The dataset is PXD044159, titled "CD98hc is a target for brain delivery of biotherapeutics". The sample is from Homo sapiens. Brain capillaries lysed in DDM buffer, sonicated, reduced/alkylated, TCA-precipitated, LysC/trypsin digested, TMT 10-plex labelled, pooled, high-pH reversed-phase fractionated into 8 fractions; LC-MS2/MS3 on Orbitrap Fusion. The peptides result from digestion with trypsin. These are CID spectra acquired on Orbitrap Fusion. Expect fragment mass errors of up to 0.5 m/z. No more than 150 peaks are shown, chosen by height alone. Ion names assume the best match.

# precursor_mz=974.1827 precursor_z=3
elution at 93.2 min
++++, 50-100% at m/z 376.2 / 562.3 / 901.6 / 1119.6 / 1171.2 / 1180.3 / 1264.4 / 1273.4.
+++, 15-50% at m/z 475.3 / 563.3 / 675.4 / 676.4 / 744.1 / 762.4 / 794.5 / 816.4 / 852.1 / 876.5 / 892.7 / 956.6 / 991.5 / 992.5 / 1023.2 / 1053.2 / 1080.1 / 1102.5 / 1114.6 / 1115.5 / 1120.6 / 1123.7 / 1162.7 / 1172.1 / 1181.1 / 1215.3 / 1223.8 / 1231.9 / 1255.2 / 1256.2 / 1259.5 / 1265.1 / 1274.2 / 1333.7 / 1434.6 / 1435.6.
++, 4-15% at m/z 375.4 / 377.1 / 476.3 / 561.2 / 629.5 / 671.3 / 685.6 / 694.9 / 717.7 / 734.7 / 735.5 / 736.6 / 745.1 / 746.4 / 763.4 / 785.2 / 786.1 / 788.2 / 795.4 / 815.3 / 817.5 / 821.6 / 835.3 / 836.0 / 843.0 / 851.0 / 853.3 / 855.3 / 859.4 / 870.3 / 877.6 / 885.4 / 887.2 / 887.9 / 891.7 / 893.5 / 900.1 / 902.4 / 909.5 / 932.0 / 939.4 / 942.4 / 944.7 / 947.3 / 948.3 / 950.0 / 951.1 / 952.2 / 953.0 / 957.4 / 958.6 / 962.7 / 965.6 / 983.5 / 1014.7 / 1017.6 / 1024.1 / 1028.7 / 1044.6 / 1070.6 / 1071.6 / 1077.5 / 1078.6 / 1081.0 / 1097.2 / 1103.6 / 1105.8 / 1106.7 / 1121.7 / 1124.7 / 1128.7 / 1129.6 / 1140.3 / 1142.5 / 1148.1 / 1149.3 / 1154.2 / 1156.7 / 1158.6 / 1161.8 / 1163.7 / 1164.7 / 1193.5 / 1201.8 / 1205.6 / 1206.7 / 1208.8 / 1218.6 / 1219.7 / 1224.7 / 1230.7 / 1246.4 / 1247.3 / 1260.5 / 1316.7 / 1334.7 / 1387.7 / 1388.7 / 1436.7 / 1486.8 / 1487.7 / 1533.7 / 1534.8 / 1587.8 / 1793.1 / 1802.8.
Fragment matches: 376.2 -> y1; 475.3 -> y2; 562.3 -> y3; 675.4 -> y4; 762.4 -> y5; 876.5 -> y6; 991.5 -> y7; 1119.6 -> y8; 1218.6 -> y9; 1333.7 -> y10; 1434.6 -> y11; 1533.7 -> y12; 1053.2 -> y17++; 1231.9 -> y18++; 816.4 -> b5; 1128.7 -> b8; 1259.5 -> b9; 1387.7 -> b10; 1486.8 -> b11; 744.1 -> b11++; 1587.8 -> b12; 794.5 -> b12++; 852.1 -> b13++; 901.6 -> b14++; 965.6 -> b15++; 1023.2 -> b16++; 1080.1 -> b17++; 1123.7 -> b18++; 1180.3 -> b19++; 1223.8 -> b20++; 1273.4 -> b21++; 859.4 -> y6-NH3; 1102.5 -> y8-NH3; 1316.7 -> y10-NH3; 983.5 -> b7-NH3; 843.0 -> b13-H2O++; 956.6 -> b15-H2O++; 1114.6 -> b18-H2O++; 1171.2 -> b19-H2O++; 1264.4 -> b21-H2O++; 377.1 -> y1 iso1; 476.3 -> y2 iso1; 563.3 -> y3 iso1; 676.4 -> y4 iso1; 763.4 -> y5 iso1; 817.5 -> b5 iso1; 877.6 -> y6 iso1; 992.5 -> y7 iso1; 1103.6 -> y8-NH3 iso1; 1120.6 -> y8 iso1; 1129.6 -> b8 iso1; 1219.7 -> y9 iso1; 1260.5 -> b9 iso1; 1334.7 -> y10 iso1; 1388.7 -> b10 iso1; 1435.6 -> y11 iso1; 1487.7 -> b11 iso1; 1534.8 -> y12 iso1
Peptide candidates:
#1 TEIDK[+229.1629]PSQMQVTDVQDNSISVK[+229.1629]: almost certain, 99%
Monoisotopic mass: 2919.5265 Da; Cleavages seen: 16 of 21; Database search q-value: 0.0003; Protein match: Fibronectin (FN1, P02751); Neutral mass: 2919.526 Da; Stretches of unproven order: T1-D4, P6-Q8